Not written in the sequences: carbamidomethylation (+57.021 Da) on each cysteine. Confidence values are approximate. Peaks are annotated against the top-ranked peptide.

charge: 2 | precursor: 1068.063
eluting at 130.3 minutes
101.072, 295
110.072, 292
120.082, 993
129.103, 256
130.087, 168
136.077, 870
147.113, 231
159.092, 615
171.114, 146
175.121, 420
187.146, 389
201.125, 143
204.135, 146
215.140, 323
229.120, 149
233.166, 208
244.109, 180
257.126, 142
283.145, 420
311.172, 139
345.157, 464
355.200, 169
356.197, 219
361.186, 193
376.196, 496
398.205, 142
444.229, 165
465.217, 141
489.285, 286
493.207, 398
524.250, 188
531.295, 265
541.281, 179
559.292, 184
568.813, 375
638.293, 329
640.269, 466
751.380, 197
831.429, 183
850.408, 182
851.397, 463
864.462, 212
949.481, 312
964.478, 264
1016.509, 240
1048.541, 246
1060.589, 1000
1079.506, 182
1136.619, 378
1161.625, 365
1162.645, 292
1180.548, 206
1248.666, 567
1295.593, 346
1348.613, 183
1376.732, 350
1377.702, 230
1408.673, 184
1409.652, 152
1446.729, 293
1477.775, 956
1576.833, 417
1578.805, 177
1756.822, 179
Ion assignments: 175.121 y(1) +R, 361.186 y(3) +GE, 524.250 y(4) +Y, 638.293 y(5) +N, 751.380 y(6) +L, 864.462 y(7) +L, 1060.589 y(9) +PV, 1161.625 y(10) +T, 1248.666 y(11) +S, 1376.732 y(12) +Q, 1477.775 y(13) +T, 1576.833 y(14) +V, 215.140 b(2) +TI, 559.292 b(5) +TGW, 355.200 b(4)-H2O, 541.281 b(5)-H2O, 187.146 a(2), 531.295 a(5), 345.157 int. TGW, 444.229 int. TGWV, 101.072 immonium Q, 136.077 immonium Y, 159.092 immonium W
ID: TITGWVTQSTPVLLNYGER
P(correct): 99%
Next best: none in contention
Intensity explained: 46%; Bond coverage: 13 of 18; Protein: 26S proteasome regulatory subunit RPN1 (RPN1, A0A1D8PFL7); Location: 942-960; Organism: Candida albicans; Precursor neutral mass: 2134.111 Da; Residues the ladder does not order: T1-I2, T3-W5, P11-V12, G17-E18

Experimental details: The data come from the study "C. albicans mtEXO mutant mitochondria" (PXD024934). The sample originates from Candida albicans. Conditions of this sample: material: isolated mitochondria; extract: FASP trypsin digest. The enzyme used for digestion was trypsin. Instrument: LTQ Orbitrap Elite; fragmentation: HCD.